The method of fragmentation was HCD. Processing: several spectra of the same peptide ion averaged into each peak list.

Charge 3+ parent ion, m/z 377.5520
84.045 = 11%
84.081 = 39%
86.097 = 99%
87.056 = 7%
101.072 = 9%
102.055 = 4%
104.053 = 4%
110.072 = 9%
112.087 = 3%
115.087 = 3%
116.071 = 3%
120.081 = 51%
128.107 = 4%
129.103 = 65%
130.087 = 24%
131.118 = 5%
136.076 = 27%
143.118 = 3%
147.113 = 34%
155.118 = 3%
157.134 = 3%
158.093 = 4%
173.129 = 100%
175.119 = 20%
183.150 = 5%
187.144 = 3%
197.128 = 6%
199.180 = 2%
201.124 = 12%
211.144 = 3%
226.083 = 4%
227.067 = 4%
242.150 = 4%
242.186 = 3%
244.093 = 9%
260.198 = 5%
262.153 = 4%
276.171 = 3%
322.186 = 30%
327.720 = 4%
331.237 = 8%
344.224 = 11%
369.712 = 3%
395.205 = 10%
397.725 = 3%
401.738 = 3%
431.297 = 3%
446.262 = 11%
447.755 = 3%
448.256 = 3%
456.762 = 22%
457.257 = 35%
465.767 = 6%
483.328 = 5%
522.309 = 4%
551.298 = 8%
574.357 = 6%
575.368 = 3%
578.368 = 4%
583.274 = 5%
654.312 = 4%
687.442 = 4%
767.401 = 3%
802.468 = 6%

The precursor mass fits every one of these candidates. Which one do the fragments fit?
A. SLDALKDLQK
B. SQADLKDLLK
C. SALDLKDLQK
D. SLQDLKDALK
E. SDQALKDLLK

Answer: D (SLQDLKDALK). b and y ions matched to peaks: 4 for A, 5 for B, 2 for C, 12 for D and 5 for E.

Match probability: 99%
Marked peaks: 147.113 -> y1+; 260.198 -> y2+; 331.237 -> y3+; 446.262 -> y4+; 574.357 -> y5+; 687.442 -> y6+; 344.224 -> y6++; 802.468 -> y7+; 401.738 -> y7++; 465.767 -> y8++; 522.309 -> y9++; 201.124 -> b2+; 129.103 -> y1-H2O+; 130.087 -> y1-NH3+; 242.186 -> y2-H2O+; 456.762 -> y8-H2O++; 457.257 -> y8-NH3++; 173.129 -> a2+; 242.150 -> int. LQ; 244.093 -> int. QD; 84.045 -> imm Q-NH3; 84.081 -> imm K-NH3; 86.097 -> imm L/I; 101.072 -> imm Q; 575.368 -> y5+ M+1